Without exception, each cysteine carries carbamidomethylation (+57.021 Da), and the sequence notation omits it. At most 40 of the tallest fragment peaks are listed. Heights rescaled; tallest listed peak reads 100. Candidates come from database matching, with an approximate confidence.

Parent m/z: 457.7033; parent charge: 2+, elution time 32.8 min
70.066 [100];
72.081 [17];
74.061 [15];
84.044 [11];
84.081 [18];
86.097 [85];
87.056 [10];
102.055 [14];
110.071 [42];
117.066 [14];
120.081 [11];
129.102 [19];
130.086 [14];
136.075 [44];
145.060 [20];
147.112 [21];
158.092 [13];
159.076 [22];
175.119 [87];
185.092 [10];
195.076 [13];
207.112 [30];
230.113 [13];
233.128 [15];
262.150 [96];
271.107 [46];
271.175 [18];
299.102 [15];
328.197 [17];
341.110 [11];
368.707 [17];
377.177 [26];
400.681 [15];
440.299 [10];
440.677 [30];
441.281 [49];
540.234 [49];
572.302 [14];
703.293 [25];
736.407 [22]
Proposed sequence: NPYYDSR
How sure: 99%
Other candidates: none found
Modifications: none; Elemental formula: C40H55N11O14; Theoretical neutral mass: 913.3930 Da; Bonds covered: 5 of 6; Measured neutral mass: 913.392 Da; Peptide ends: one end was not made by the enzyme
Matched peaks:
* 70.066 = P immonium
* 87.056 = a_1
* 136.075 = Y immonium
* 158.092 = y_1-NH3
* 175.119 = y_1
* 195.076 = b_2-NH3
* 262.150 = y_2
* 377.177 = y_3
* 400.681 = y_6++
* 540.234 = y_4

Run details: In terms of species, the sample is from Mus musculus. Experimental condition: genotype: wild type. Protease for the digest: trypsin. Fragment spectra were generated by HCD and measured on Q Exactive Plus.